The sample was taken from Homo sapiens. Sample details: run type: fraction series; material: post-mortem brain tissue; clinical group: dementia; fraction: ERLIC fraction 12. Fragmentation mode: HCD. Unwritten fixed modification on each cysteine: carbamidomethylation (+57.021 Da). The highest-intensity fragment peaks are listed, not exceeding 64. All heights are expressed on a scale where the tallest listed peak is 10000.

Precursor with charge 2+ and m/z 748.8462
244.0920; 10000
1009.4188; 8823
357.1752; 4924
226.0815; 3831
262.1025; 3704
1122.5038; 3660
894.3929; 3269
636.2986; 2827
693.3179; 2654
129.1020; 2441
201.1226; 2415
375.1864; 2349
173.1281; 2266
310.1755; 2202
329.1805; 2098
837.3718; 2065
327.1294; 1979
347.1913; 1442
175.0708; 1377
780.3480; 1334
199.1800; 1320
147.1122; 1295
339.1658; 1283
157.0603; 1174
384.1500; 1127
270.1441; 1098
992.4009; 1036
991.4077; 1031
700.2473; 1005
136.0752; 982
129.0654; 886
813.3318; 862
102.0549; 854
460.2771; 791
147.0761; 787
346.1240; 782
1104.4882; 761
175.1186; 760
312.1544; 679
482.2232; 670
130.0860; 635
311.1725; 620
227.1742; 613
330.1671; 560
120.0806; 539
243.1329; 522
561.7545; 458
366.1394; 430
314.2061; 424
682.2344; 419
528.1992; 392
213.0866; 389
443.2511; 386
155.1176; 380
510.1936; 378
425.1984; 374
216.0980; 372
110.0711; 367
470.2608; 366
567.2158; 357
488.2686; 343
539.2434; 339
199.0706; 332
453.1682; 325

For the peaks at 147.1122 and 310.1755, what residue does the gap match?
A difference of 163.0633 is observed; it matches tyrosine (Y), residue mass 163.0633.

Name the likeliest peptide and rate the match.
SSSLLN[Deamidated]GGSGPGGDYK
Estimated confidence: 0.99
Also possible: none

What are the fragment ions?
129.1020 y1-18 | 130.0860 y1-17 | 136.0752 immonium Y | 147.0761 a2 | 147.1122 y1 | 157.0603 b2-18 | 173.1281 internal SL-28 | 175.0708 b2 | 199.1800 internal LL-28 | 201.1226 internal SL | 227.1742 internal LL | 244.0920 b3-18 | 262.1025 b3 | 310.1755 y2 | 314.2061 internal SLL | 327.1294 internal PGGD | 347.1913 a4 | 357.1752 b4-18 | 375.1864 b4 | 425.1984 y3 | 460.2771 a5 | 470.2608 b5-18 | 482.2232 y4 | 488.2686 b5 | 539.2434 y5 | 561.7545 y12^2+ | 636.2986 y6 | 693.3179 y7 | 780.3480 y8 | 837.3718 y9 | 894.3929 y10 | 991.4077 y11-18 | 992.4009 y11-17 | 1009.4188 y11 | 1104.4882 y12-18 | 1122.5038 y12

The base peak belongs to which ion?
The m/z 244.0920 peak is b3-18, meaning the first 3 residues (SSS), charge 1+ after loss of water.